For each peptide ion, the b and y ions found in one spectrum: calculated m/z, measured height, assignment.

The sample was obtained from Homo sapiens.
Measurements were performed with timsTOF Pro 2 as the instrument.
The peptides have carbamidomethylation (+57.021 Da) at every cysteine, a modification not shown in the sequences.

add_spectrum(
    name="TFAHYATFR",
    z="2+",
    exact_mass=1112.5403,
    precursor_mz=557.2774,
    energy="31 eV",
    mass=[423.235,494.272,620.283,657.336,794.394,865.432],
    h=[681,656,962,500,519,1000],
    label=["y3","y4","b5","y5","y6","y7"]
)

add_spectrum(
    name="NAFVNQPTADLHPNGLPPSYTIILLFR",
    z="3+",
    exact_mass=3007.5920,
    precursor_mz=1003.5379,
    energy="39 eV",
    mass=[333.156,432.224,546.267,548.355,611.863,660.390,674.326,771.378,919.520,1168.144,1232.173,1289.195,1319.772,1338.729],
    h=[496,788,79,512,1000,472,559,512,599,402,567,409,409,771],
    label=["b3","b4","b5","y4","y10^2","y11^2","b6","b7","y16^2","y21^2","y22^2","y23^2","y11","y24^2"]
)

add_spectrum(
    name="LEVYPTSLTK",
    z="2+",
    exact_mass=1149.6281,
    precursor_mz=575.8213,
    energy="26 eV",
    mass=[243.134,342.202,505.266,549.324,602.318,646.377,809.440,908.509,1037.551],
    h=[263,427,533,340,537,930,423,1000,187],
    label=["b2","b3","b4","y5","b5","y6","y7","y8","y9"]
)

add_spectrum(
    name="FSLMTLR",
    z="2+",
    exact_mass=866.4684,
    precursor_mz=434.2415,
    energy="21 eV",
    mass=[348.192,389.251,479.232,520.291,580.280,633.375,720.407],
    h=[318,282,215,583,306,1000,953],
    label=["b3","y3","b4","y4","b5","y5","y6"]
)

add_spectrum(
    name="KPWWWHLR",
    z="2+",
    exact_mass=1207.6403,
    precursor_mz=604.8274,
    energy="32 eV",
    mass=[226.155,288.203,412.234,425.262,598.314,611.341,784.393,797.421,983.500,1034.536,1080.553],
    h=[1000,333,604,406,349,417,505,620,411,380,344],
    label=["b2","y2","b3","y3","b4","y4","b5","y5","y6","b7","y7"]
)

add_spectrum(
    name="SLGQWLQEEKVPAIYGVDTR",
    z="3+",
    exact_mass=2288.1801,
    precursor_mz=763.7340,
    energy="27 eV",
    mass=[201.123,386.203,490.262,496.264,545.798,547.283,572.283,600.306,649.841,674.367,685.367,710.347,733.886,738.888,790.428,802.918,813.425,823.431,859.460,871.959,894.468,952.499,991.521,1007.518,1045.039,1199.605,1218.684,1298.674],
    h=[393,296,352,182,689,385,504,818,611,522,418,1000,563,552,322,285,263,370,404,537,311,193,808,496,341,393,444,526],
    label=["b2","b4","y4","y9^2","y10^2","y5","b5","b10^2","b11^2","y12^2","b6","y6","b13^2","y13^2","b14^2","y14^2","b7","y7","y15^2","b15^2","y8","y16^2","y9","b18^2","y18^2","b10","y11","b11"]
)